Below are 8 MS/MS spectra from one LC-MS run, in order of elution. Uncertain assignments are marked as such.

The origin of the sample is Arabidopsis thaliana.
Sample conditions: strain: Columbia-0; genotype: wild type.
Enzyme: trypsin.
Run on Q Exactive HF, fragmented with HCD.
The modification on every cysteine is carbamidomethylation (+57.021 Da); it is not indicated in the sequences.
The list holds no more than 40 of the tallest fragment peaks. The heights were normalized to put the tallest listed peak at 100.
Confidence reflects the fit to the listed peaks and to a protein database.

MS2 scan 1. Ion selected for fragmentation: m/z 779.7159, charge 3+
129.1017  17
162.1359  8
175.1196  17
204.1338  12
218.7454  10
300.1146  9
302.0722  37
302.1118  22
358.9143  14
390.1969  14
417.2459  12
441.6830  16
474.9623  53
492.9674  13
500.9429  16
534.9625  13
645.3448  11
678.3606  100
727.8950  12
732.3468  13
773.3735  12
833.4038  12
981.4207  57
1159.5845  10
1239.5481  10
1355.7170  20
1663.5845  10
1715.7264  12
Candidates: {"DDAEKADHVPVEEQKEVIER picked at isotope +1": "fairly confident, 90%"}
PTMs: none
Formula: C98H158N28O38
Order not fixed by the main ion series: D1-H8, P10-V11, E12-V17, I18-E19
Identified fragments:
129.1017  17 ?
162.1359  8 ?
175.1196  17 y1
204.1338  12 ?
218.7454  10 ?
300.1146  9 ?
302.0722  37 ?
302.1118  22 ?
358.9143  14 ?
390.1969  14 ?
417.2459  12 y3
441.6830  16 b8^2
474.9623  53 ?
492.9674  13 ?
500.9429  16 ?
534.9625  13 ?
645.3448  11 ?
678.3606  100 y11^2
727.8950  12 y12^2
732.3468  13 ?
773.3735  12 precursor-H2O^3
833.4038  12 ?
981.4207  57 b9
1159.5845  10 y9
1239.5481  10 ?
1355.7170  20 y11
1663.5845  10 ?
1715.7264  12 ?

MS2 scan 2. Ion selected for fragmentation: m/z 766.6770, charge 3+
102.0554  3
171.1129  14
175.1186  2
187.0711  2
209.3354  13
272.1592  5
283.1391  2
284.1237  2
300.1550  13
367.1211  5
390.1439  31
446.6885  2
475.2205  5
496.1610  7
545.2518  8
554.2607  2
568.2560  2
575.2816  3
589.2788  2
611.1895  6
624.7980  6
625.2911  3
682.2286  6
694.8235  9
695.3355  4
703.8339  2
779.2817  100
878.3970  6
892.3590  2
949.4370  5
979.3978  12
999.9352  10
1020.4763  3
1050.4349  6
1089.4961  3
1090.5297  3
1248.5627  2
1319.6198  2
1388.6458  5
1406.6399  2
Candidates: {"RLDDLDTSMSLACEEWAER picked at isotope +1": "doubtful, 15%", "R[Deamidated]LDDLDTSMSLACEEWAER": "doubtful, 10%"}
Identified fragments under the best match:
102.0554  3 imm E
171.1129  14 ?
175.1186  2 y1
187.0711  2 ?
209.3354  13 ?
272.1592  5 ?
283.1391  2 ?
284.1237  2 ?
300.1550  13 ?
367.1211  5 ?
390.1439  31 ?
446.6885  2 ?
475.2205  5 ?
496.1610  7 ?
545.2518  8 ?
554.2607  2 ?
568.2560  2 ?
575.2816  3 ?
589.2788  2 ?
611.1895  6 ?
624.7980  6 ?
625.2911  3 ?
682.2286  6 ?
694.8235  9 ?
695.3355  4 ?
703.8339  2 ?
779.2817  100 ?
878.3970  6 ?
892.3590  2 ?
949.4370  5 ?
979.3978  12 y7
999.9352  10 ?
1020.4763  3 ?
1050.4349  6 y8
1089.4961  3 ?
1090.5297  3 ?
1248.5627  2 ?
1319.6198  2 ?
1388.6458  5 ?
1406.6399  2 ?

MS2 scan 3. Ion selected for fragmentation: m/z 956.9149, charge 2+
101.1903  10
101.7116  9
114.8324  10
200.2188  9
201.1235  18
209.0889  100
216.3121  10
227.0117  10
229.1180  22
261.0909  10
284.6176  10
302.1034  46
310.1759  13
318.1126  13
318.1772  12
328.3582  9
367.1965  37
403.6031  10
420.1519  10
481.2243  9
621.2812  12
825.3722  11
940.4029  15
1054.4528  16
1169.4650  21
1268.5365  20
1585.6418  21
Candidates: {"EVVGMEVDNN[Deamidated]GFSSENGK": "confident, 98%"}
PTMs: deamidation on N10
Formula: C78H121N21O33S
Order not fixed by the main ion series: E1-V2, G4-E6, D8-N9, G11-F12, S13-E15, N16-K18
Identified fragments:
101.1903  10 ?
101.7116  9 ?
114.8324  10 ?
200.2188  9 ?
201.1235  18 a2
209.0889  100 ?
216.3121  10 ?
227.0117  10 ?
229.1180  22 b2
261.0909  10 internal-ME
284.6176  10 ?
302.1034  46 ?
310.1759  13 b3-H2O
318.1126  13 internal-GME
318.1772  12 y3
328.3582  9 ?
367.1965  37 b4-H2O
403.6031  10 ?
420.1519  10 ?
481.2243  9 ?
621.2812  12 y6
825.3722  11 y8
940.4029  15 y9
1054.4528  16 ?
1169.4650  21 y11
1268.5365  20 y12
1585.6418  21 y15

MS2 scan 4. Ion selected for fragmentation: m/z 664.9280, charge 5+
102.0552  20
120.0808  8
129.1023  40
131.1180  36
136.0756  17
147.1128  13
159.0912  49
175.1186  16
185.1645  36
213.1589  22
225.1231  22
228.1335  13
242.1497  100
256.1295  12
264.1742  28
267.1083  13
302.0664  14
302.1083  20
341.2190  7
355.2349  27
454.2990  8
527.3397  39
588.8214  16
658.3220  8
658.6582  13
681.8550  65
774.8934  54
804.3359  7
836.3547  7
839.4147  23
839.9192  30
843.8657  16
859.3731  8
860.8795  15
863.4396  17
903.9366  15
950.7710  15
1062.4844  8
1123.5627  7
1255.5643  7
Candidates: {"LQLVQTKPSSDGGSDEEWGEFLHHDPVRR picked at isotope +1": "fairly confident, 90%"}
PTMs: none
Formula: C144H219N43O48
Order not fixed by the main ion series: L1-Q2, Q5-D15, G19-E20, F21-D25, P26-R28
Identified fragments:
102.0552  20 imm E
120.0808  8 imm F
129.1023  40 ?
131.1180  36 ?
136.0756  17 ?
147.1128  13 ?
159.0912  49 imm W
175.1186  16 y1
185.1645  36 internal-LV-CO
213.1589  22 internal-LV
225.1231  22 b2-NH3
228.1335  13 internal-VQ
242.1497  100 b2
256.1295  12 ?
264.1742  28 y4^2
267.1083  13 ?
302.0664  14 ?
302.1083  20 ?
341.2190  7 internal-QLV
355.2349  27 b3
454.2990  8 b4
527.3397  39 y4
588.8214  16 y9^2
658.3220  8 ?
658.6582  13 ?
681.8550  65 y11^2
774.8934  54 y12^2
804.3359  7 ?
836.3547  7 ?
839.4147  23 y13^2
839.9192  30 y13^2 13C
843.8657  16 ?
859.3731  8 ?
860.8795  15 ?
863.4396  17 ?
903.9366  15 y14^2
950.7710  15 ?
1062.4844  8 ?
1123.5627  7 ?
1255.5643  7 ?

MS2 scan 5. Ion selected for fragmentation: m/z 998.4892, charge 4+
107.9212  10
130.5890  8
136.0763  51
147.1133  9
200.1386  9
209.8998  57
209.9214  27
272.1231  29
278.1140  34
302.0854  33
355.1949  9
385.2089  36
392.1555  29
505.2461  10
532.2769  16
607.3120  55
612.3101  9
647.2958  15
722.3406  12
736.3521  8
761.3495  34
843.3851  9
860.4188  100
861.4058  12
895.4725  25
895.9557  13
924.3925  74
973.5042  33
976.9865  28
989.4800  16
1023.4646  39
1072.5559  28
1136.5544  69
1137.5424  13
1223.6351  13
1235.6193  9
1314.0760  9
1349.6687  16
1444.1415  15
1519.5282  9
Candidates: {"YNNLSATILIDQGENDQFYPDQLLPSKFEEACKK picked at isotope +2": "tentative, 50%"}
Identified fragments:
107.9212  10 ?
130.5890  8 ?
136.0763  51 imm Y
147.1133  9 y1
200.1386  9 ?
209.8998  57 ?
209.9214  27 ?
272.1231  29 ?
278.1140  34 b2
302.0854  33 ?
355.1949  9 ?
385.2089  36 ?
392.1555  29 b3
505.2461  10 b4
532.2769  16 ?
607.3120  55 ?
612.3101  9 y10^2
647.2958  15 ?
722.3406  12 ?
736.3521  8 ?
761.3495  34 ?
843.3851  9 ?
860.4188  100 b8-NH3
861.4058  12 ?
895.4725  25 y15^2
895.9557  13 ?
924.3925  74 ?
973.5042  33 b9-NH3
976.9865  28 y16^2
989.4800  16 ?
1023.4646  39 ?
1072.5559  28 ?
1136.5544  69 ?
1137.5424  13 ?
1223.6351  13 ?
1235.6193  9 ?
1314.0760  9 ?
1349.6687  16 ?
1444.1415  15 ?
1519.5282  9 ?

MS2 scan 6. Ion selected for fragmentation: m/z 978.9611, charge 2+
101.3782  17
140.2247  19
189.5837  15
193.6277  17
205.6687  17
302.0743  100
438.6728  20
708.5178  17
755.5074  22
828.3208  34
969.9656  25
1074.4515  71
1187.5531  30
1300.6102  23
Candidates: {"QSTGPWLLFVCEN[Deamidated]GYGK": "leaning, 80%"}
Identified fragments:
101.3782  17 ?
140.2247  19 ?
189.5837  15 ?
193.6277  17 ?
205.6687  17 ?
302.0743  100 ?
438.6728  20 ?
708.5178  17 ?
755.5074  22 ?
828.3208  34 y7
969.9656  25 precursor-H2O^2
1074.4515  71 y9
1187.5531  30 y10
1300.6102  23 y11

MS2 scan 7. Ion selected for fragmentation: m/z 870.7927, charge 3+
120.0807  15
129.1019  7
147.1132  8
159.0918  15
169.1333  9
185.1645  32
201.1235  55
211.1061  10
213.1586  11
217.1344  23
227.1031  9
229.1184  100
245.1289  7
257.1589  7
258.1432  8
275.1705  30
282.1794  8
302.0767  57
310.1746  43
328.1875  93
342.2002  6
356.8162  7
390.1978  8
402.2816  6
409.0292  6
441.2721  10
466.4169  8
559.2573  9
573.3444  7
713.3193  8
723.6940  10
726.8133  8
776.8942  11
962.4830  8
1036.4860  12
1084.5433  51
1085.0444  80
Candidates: {"EVVLPFGLQSEVDAHLHSFLDQK picked at isotope +2": "fairly confident, 90%"}
PTMs: none
Formula: C119H182N30O36
Order not fixed by the main ion series: E1-V2, P5-F6, G7-L20
Identified fragments:
120.0807  15 imm F
129.1019  7 y1-H2O
147.1132  8 y1
159.0918  15 ?
169.1333  9 ?
185.1645  32 internal-VL-CO
201.1235  55 a2
211.1061  10 b2-H2O
213.1586  11 internal-VL
217.1344  23 internal-PF-CO
227.1031  9 ?
229.1184  100 b2
245.1289  7 internal-PF
257.1589  7 y2-H2O
258.1432  8 y2-NH3
275.1705  30 y2
282.1794  8 ?
302.0767  57 ?
310.1746  43 b3-H2O
328.1875  93 b3
342.2002  6 ?
356.8162  7 ?
390.1978  8 y3
402.2816  6 ?
409.0292  6 ?
441.2721  10 b4
466.4169  8 ?
559.2573  9 ?
573.3444  7 ?
713.3193  8 ?
723.6940  10 ?
726.8133  8 ?
776.8942  11 ?
962.4830  8 y17^2
1036.4860  12 ?
1084.5433  51 y19^2
1085.0444  80 y19^2 13C

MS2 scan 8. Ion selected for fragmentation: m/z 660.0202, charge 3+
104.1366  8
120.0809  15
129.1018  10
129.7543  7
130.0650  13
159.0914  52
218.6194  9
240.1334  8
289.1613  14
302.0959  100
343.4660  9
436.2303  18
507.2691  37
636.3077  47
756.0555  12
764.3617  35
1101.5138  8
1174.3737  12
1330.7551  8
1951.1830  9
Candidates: {"EKILTLLDTWQEAFGGR picked at isotope +1": "fairly confident, 90%"}
PTMs: none
Formula: C90H141N23O27
Order not fixed by the main ion series: E1-W10, G15-R17
Identified fragments:
104.1366  8 ?
120.0809  15 imm F
129.1018  10 ?
129.7543  7 ?
130.0650  13 ?
159.0914  52 imm W
218.6194  9 y4^2
240.1334  8 b2-H2O
289.1613  14 y3
302.0959  100 ?
343.4660  9 ?
436.2303  18 y4
507.2691  37 y5
636.3077  47 y6
756.0555  12 ?
764.3617  35 y7
1101.5138  8 ?
1174.3737  12 ?
1330.7551  8 ?
1951.1830  9 ?